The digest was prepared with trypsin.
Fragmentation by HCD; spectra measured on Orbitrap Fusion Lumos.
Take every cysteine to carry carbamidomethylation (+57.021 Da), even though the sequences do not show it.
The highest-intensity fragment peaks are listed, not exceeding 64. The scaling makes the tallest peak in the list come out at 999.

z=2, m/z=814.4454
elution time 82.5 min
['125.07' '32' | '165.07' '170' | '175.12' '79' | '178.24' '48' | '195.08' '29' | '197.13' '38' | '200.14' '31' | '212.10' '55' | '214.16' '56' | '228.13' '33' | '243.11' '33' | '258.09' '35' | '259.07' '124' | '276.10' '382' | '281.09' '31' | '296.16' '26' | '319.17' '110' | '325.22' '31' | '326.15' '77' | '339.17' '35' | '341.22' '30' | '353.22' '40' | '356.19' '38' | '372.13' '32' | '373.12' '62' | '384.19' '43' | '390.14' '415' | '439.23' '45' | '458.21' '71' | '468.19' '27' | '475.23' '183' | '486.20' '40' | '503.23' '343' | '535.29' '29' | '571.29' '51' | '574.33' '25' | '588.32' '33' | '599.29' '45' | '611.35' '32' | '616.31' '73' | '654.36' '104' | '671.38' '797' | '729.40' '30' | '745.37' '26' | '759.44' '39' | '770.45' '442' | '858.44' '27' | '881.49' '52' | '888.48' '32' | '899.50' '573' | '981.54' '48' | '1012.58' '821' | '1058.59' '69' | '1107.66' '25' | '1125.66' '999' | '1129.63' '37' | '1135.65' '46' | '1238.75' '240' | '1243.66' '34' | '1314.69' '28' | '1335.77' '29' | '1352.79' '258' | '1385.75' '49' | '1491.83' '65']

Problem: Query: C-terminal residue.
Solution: That is arginine (R).

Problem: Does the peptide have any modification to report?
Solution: Yes, namely oxidation on M1.

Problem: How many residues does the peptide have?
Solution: Number of residues: 15.

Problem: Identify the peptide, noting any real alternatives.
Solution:
- M[+15.9949]QNILLEVPVGVSGR	99%

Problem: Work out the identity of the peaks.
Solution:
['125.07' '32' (n/a) | '165.07' '170' (n/a) | '175.12' '79' (y1) | '178.24' '48' (n/a) | '195.08' '29' (n/a) | '197.13' '38' (int VP) | '200.14' '31' (int NI-CO) | '212.10' '55' (b2-CH4SO) | '214.16' '56' (n/a) | '228.13' '33' (int NI) | '243.11' '33' (int QN) | '258.09' '35' (b2-H2O) | '259.07' '124' (b2-NH3) | '276.10' '382' (b2) | '281.09' '31' (n/a) | '296.16' '26' (n/a) | '319.17' '110' (y3) | '325.22' '31' (n/a) | '326.15' '77' (b3-CH4SO) | '339.17' '35' (n/a) | '341.22' '30' (int NIL) | '353.22' '40' (int VPVG) | '356.19' '38' (n/a) | '372.13' '32' (b3-H2O) | '373.12' '62' (b3-NH3) | '384.19' '43' (n/a) | '390.14' '415' (b3) | '439.23' '45' (b4-CH4SO) | '458.21' '71' (n/a) | '468.19' '27' (n/a) | '475.23' '183' (a4) | '486.20' '40' (b4-NH3) | '503.23' '343' (b4) | '535.29' '29' (n/a) | '571.29' '51' (n/a) | '574.33' '25' (y6) | '588.32' '33' (n/a) | '599.29' '45' (b5-NH3) | '611.35' '32' (n/a) | '616.31' '73' (b5) | '654.36' '104' (y7-NH3) | '671.38' '797' (y7) | '729.40' '30' (b6) | '745.37' '26' (n/a) | '759.44' '39' (n/a) | '770.45' '442' (y8) | '858.44' '27' (b7) | '881.49' '52' (y9-H2O) | '888.48' '32' (n/a) | '899.50' '573' (y9) | '981.54' '48' (n/a) | '1012.58' '821' (y10) | '1058.59' '69' (n/a) | '1107.66' '25' (y11-H2O) | '1125.66' '999' (y11) | '1129.63' '37' (n/a) | '1135.65' '46' (n/a) | '1238.75' '240' (y12) | '1243.66' '34' (n/a) | '1314.69' '28' (n/a) | '1335.77' '29' (y13-NH3) | '1352.79' '258' (y13) | '1385.75' '49' (n/a) | '1491.83' '65' (n/a)]
Further peaks fit a co-eluting peptide: QIAANAGLEGSVIVER, charge 2, m/z 813.95; its peaks: y7 759.44, y8 888.48, y10 1058.59, y11 1129.63, y12 1243.66, y14 1385.75